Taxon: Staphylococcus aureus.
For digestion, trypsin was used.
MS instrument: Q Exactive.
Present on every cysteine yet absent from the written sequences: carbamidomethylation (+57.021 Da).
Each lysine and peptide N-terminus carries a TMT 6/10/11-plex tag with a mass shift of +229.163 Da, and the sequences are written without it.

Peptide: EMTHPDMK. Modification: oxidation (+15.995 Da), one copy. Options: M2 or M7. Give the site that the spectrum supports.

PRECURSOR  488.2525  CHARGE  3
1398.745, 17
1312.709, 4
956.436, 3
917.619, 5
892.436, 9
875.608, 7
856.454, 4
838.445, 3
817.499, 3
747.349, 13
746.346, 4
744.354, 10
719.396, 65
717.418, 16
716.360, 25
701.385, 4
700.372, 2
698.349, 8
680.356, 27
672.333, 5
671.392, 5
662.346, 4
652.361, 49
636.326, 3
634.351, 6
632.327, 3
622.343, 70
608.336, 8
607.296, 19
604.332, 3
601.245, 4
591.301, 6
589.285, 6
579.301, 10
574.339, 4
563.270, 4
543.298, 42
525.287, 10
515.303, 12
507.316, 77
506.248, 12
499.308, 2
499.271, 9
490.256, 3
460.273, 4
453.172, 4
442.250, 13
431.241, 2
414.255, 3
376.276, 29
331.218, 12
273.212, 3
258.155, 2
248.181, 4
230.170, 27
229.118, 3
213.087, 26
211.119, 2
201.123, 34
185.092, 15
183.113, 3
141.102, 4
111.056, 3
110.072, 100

M2 fits y2 at 507.316, y3 at 622.343 and y4 at 719.396; the alternative, M7, fails to. With the modification at M2, the peptide reads EM(ox)THPDMK.

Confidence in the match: 99%
Peak annotations: 110.072 immonium H, 185.092 internal-PD-CO, 213.087 internal-PD, 230.170 whole tag, 331.218 a1, 376.276 y1, 442.250 b2-CH4SO, 506.248 b2, 507.316 y2, 543.298 b3-CH4SO, 579.301 a3, 589.285 b3-H2O, 604.332 y3-H2O, 607.296 b3, 622.343 y3, 680.356 b4-CH4SO, 701.385 y4-H2O, 716.360 a4, 719.396 y4, 744.354 b4, 838.445 y5-H2O, 856.454 y5, 892.436 b6-CH4SO, 956.436 b6